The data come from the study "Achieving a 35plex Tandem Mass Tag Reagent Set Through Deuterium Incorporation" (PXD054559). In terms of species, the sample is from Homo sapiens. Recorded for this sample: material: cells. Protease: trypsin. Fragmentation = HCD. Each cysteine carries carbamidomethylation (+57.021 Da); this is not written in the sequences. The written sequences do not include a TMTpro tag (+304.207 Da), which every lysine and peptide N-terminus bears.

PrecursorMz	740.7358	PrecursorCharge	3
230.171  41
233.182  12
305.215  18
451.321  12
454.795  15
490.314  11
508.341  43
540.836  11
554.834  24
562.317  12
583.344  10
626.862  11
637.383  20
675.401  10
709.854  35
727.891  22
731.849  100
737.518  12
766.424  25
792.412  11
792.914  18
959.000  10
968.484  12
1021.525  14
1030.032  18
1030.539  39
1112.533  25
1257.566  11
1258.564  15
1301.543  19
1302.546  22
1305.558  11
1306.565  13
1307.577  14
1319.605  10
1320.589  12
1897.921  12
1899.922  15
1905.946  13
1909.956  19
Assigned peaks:
- y1 +K, 451.321
- y2 +G, 508.341
- y3 +E, 637.383
- y4 +E, 766.424
- y6 +SD, 968.484
- y8 +GS, 1112.533
- b1 +K, 737.518
- b3(2+) +GN, 454.795
- b4(2+) +A, 490.314
- b5(2+) +E, 554.834
- b6(2+) +G, 583.344
- b7(2+) +S, 626.862
- b9(2+) +SD, 727.891
- b10(2+) +E, 792.412
- cleaved tag, 305.215
- b10(2+) 13C, 792.914
Call: KGNAEGSSDEEGK (very strong, 99%)
Modifications: only the fixed ones
Theoretical neutral mass: 2219.1851 Da
Precursor error: +0.2 ppm
Intensity explained: 37%
Cleavages seen: 10 of 12
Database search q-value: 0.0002
Organism: Homo sapiens
Order not shown by the fragments: G2-N3, S8-D9